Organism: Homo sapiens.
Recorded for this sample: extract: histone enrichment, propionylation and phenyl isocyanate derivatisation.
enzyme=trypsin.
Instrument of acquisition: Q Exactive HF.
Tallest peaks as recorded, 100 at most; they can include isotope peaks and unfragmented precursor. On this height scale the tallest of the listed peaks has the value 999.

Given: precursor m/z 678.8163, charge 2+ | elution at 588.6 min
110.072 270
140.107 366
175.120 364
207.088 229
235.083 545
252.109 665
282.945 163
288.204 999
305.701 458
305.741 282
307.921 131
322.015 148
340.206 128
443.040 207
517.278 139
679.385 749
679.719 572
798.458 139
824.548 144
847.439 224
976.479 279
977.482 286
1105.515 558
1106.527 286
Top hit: NHEEEMK(prop)DLR, probability 0.85
Mods: propionylation on K7
Elemental formula: C55H89N17O21S
Calculated monoisotopic mass: 1355.6140 Da
Precursor error: +3.0 ppm
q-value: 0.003
Protein: Keratin, type I cytoskeletal 10 (KRT10, P13645)
Organism: Homo sapiens
Peak labels:
mz,ion
175.120,y1
288.204,y2
847.439,y6
976.479,y7
1105.515,y8
252.109,b2
235.083,b2-NH3
110.072,imm H
977.482,y7 iso1
1106.527,y8 iso1